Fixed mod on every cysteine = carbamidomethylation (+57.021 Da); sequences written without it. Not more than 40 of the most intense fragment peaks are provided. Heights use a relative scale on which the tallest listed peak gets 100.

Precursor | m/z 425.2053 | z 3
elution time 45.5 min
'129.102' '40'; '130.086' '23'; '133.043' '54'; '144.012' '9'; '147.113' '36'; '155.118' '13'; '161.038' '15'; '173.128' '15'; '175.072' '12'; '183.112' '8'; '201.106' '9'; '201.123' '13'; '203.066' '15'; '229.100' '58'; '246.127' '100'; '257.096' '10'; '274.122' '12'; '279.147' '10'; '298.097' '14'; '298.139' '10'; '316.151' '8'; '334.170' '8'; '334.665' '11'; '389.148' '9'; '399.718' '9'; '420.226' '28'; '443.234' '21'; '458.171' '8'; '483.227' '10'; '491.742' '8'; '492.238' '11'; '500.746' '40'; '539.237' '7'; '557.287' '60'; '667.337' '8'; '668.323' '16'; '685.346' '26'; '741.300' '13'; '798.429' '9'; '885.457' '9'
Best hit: CLDSLQHCIK
Conf.: very high
Monoisotopic mass: 1272.5955 Da | Precursor error: -1.1 ppm | Intensity explained: 82% | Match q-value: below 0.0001 | From protein: Mediator of RNA polymerase II transcription subunit 1 (LOC113498586, A0A7E5W2F2) | Position in protein: 70-79 | Observed mass: 1272.594 Da
Ions assigned: 129.102 y_1-H2O, 130.086 y_1-NH3, 133.043 a_1, 147.113 y_1, 173.128 internal SL-CO, 175.072 internal DS-CO, 183.112 internal SL-H2O, 201.123 internal SL, 203.066 internal DS, 246.127 a_2, 274.122 b_2, 279.147 y_4 2+, 298.097 internal HC, 298.139 internal LDS-H2O, 316.151 internal LDS, 334.170 y_8 3+, 334.665 y_5-NH3 2+, 389.148 b_3, 399.718 y_6 2+, 420.226 y_3, 443.234 y_7 2+, 458.171 b_4-H2O, 491.742 y_8-H2O 2+, 492.238 y_8-NH3 2+, 500.746 y_8 2+, 539.237 internal LQHC, 557.287 y_4, 668.323 y_5-NH3, 685.346 y_5, 798.429 y_6, 885.457 y_7

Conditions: The sample comes from Trichoplusia ni. Sample conditions: strain: High Five cells; material: purified recombinant human UBR4/KCMF1/CALM1 complex with copurified insect proteins; extract: HisTrap affinity and size-exclusion purification. The digest was prepared with trypsin. Data were collected with HCD fragmentation on Orbitrap Exploris 480.